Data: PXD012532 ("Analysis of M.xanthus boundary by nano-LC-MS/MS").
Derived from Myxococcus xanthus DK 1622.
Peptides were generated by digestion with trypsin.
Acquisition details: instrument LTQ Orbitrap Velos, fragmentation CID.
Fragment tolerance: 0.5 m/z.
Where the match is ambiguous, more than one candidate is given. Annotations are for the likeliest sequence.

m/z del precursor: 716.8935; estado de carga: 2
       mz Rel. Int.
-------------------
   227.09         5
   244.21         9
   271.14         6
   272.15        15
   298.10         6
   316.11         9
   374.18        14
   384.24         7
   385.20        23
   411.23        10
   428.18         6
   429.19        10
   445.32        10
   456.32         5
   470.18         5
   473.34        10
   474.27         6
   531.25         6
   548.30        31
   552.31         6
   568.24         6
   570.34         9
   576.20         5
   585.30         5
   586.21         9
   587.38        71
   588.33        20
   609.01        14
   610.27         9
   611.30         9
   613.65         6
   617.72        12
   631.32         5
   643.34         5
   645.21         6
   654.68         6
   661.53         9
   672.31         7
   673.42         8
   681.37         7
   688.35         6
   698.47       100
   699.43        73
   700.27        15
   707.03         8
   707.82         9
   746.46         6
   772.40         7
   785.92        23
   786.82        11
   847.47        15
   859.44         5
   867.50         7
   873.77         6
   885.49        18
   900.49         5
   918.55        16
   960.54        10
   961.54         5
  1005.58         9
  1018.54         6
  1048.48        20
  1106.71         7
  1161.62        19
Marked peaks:
272.15	y2 +PR
385.20	y3 +L
548.30	y4 +Y
661.53	y5 +I
847.47	y7 +DA
918.55	y8 +A
1005.58	y9 +S
1106.71	y10 +T
428.18	b4
586.21	b6 +SA
772.40	b8 +DA
885.49	b9 +I
1048.48	b10 +Y
1161.62	b11 +L
531.25	y4-17
643.34	y5-18
900.49	y8-18
609.01	y11-18^2
411.23	b4-17
568.24	b6-18
867.50	b9-18
673.42	a7
707.82	prec-18^2
Best hit: VVQTSADAIYLPR
Reliability: very high, 99%
Alternative assignments: -
Formula: C64H105N17O20; Precursor error: +0.2 ppm; Share of listed intensity explained: 33%; Bonds covered: 8 of 12; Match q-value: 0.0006; Protein: Beta-ketothiolase (bktB, Q1D003); Location: 62-74; Protein's organism: Myxococcus xanthus; Specificity: one end was not made by the enzyme; Order not shown by the fragments: V1-Q3, D7-A8, P12-R13